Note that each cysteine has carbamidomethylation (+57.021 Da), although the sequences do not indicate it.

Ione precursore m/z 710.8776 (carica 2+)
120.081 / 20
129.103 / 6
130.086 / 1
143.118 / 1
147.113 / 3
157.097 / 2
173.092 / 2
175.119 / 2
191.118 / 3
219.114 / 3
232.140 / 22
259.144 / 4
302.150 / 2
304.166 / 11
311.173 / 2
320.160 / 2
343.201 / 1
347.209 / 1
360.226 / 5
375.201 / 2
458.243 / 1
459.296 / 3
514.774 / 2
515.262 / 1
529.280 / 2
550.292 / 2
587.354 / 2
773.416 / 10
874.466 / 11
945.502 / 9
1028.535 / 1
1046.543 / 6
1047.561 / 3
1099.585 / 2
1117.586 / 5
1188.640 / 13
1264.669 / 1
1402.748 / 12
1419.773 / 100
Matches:
* GVFATATGEQVNVK (99%)
PTMs: none; Chemical formula: C62H101N17O21; Explained intensity: 41%; Cleavages seen: 10 of 13; Neutral mass: 1419.741 Da
Assignments:
120.081 / 20 (F immonium)
129.103 / 6 (a2)
130.086 / 1 (y1-NH3)
143.118 / 1 (n/a)
147.113 / 3 (y1)
157.097 / 2 (b2)
173.092 / 2 (n/a)
175.119 / 2 (n/a)
191.118 / 3 (n/a)
219.114 / 3 (n/a)
232.140 / 22 (n/a)
259.144 / 4 (n/a)
302.150 / 2 (int(FAT-H2O))
304.166 / 11 (b3)
311.173 / 2 (n/a)
320.160 / 2 (int(FAT))
343.201 / 1 (y3-NH3)
347.209 / 1 (a4)
360.226 / 5 (y3)
375.201 / 2 (b4)
458.243 / 1 (b5-H2O)
459.296 / 3 (y4)
514.774 / 2 (y10-H2O(2+))
515.262 / 1 (y10-NH3(2+))
529.280 / 2 (b6-H2O)
550.292 / 2 (y11-H2O(2+))
587.354 / 2 (y5)
773.416 / 10 (y7)
874.466 / 11 (y8)
945.502 / 9 (y9)
1028.535 / 1 (y10-H2O)
1046.543 / 6 (y10)
1047.561 / 3 (n/a)
1099.585 / 2 (y11-H2O)
1117.586 / 5 (y11)
1188.640 / 13 (n/a)
1264.669 / 1 (y12)
1402.748 / 12 (n/a)
1419.773 / 100 (n/a)

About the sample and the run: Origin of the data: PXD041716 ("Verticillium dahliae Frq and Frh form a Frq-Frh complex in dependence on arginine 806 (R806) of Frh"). The biological material was derived from Verticillium dahliae JR2. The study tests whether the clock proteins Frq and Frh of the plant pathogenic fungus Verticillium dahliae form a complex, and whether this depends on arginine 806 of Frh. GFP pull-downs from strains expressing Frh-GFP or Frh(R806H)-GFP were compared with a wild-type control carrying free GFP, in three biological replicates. Sample details: strain: JR2; material: mycelium; medium: simulated xylem medium; time: 2 days; extract: GFP pull-down eluate. The sample was digested using trypsin. The peptides were measured on Q Exactive HF. Fragments with a clear isotope pattern were recalculated as singly charged ions.